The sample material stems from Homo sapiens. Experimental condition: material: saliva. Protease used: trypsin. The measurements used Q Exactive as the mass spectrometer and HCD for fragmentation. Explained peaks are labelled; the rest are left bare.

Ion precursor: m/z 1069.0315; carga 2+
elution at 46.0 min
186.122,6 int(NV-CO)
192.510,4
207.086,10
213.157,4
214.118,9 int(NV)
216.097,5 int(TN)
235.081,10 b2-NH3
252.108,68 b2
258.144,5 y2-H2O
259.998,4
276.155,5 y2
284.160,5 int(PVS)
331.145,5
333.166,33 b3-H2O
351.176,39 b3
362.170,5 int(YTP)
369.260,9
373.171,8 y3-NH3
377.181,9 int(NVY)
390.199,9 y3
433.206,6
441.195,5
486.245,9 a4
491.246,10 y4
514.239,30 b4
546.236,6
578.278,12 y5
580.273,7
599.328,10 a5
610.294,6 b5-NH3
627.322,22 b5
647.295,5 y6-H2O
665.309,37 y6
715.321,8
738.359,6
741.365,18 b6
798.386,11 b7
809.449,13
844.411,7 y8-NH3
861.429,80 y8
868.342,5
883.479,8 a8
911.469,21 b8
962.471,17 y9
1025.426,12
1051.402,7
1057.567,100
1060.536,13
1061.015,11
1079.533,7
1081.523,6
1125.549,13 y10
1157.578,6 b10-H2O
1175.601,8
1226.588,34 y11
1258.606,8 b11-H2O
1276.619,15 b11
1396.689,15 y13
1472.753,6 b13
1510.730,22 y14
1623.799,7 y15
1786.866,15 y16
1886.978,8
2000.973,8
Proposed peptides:
#1 HNVYINGITYTPVSSTNEK	0.99
Modifications: none
Formula: C94H145N25O32
Explained intensity: 71%
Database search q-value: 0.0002